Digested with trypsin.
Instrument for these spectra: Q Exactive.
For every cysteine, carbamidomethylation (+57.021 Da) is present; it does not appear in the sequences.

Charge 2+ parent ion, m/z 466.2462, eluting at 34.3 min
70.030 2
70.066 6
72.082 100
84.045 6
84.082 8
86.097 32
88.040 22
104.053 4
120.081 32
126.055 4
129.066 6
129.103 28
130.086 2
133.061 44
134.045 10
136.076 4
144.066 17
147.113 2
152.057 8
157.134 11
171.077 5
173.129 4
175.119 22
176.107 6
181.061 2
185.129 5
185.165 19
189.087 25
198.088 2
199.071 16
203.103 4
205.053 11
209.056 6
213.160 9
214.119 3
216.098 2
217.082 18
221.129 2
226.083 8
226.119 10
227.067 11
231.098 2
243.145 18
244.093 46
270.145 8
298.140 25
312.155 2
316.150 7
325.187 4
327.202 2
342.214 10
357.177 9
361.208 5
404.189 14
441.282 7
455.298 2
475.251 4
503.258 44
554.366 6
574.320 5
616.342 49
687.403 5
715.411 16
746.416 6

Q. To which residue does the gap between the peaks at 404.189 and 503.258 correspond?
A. Observed 99.069, residue mass 99.068, matched to valine (V).

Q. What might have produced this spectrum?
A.
#1 DTVLVNDR	very strong

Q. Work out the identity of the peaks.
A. 175.119 y1, 404.189 y3, 503.258 y4, 616.342 y5, 715.411 y6, 217.082 b2, 316.150 b3, 199.071 b2-H2O, 298.140 b3-H2O, 88.040 a1, 189.087 a2, 185.165 VL-CO internal, 213.160 VL internal, 214.119 VN internal, 327.202 LVN internal, 72.082 imm V, 86.097 imm L/I